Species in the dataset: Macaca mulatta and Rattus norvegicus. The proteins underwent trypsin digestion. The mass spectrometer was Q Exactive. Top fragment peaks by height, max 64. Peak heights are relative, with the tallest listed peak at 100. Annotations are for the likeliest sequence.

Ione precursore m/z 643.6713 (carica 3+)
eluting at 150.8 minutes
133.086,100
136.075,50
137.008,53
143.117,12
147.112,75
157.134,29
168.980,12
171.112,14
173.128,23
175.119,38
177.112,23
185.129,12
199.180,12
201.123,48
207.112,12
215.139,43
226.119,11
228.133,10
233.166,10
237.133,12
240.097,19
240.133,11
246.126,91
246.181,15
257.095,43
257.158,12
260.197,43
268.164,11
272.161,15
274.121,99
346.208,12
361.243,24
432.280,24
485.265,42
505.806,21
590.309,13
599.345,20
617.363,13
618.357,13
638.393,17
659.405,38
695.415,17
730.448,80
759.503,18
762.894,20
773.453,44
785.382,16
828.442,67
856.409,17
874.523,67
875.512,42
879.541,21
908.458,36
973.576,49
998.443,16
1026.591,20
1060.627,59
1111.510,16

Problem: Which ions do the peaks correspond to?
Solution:
b2 274.12
a2 246.13
y1 147.11
y15++ 828.44
y8 874.52
y10 1060.63
y2 260.20
y16++ 908.46
y4 432.28
y3 361.24
y11++ 599.35
y14-H2O++ 762.89
y7 759.50

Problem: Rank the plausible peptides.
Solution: IC(+57.02)IESEHSVDTLLATLK
Chance of being right: 99%

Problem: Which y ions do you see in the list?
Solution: y1, y2, y3, y4, y7, y8, y10, y11, y15 and y16.

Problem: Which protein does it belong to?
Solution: Copper transport protein ATOX1 (ATOX1, H9Z3B8, Macaca mulatta), residues 40 to 56; it is shared, with other genes numbering 1.

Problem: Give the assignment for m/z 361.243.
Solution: The identity of the m/z 361.243 peak is y3: the last 3 residues (TLK), charge 1+.

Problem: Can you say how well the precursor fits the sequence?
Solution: By calculation the m/z is 643.6714, which means an error of -0.2 ppm.